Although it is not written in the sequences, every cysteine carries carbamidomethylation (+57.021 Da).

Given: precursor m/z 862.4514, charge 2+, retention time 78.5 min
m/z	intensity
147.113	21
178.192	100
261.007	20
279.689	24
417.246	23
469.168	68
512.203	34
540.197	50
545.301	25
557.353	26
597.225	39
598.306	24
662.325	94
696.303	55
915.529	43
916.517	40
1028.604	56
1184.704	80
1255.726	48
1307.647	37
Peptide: SDEHAGVISVLAQQAAK - firm
Backbone bonds with an ion: 8 of 16; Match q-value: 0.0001; Protein: Ragulator complex protein LAMTOR5 (LAMTOR5, O43504); Precursor neutral mass: 1722.888 Da
Peak labels: 147.11 -> y1; 417.25 -> y4; 545.30 -> y5; 915.53 -> y9; 1028.60 -> y10; 1184.70 -> y12; 1255.73 -> y13; 469.17 -> b4; 540.20 -> b5; 597.23 -> b6; 696.30 -> b7; 1307.65 -> b13

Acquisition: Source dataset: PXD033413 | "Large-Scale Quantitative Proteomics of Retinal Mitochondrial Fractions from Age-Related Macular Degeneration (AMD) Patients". The material is from Homo sapiens. The digest was prepared with trypsin. Instrument | Orbitrap Fusion Lumos.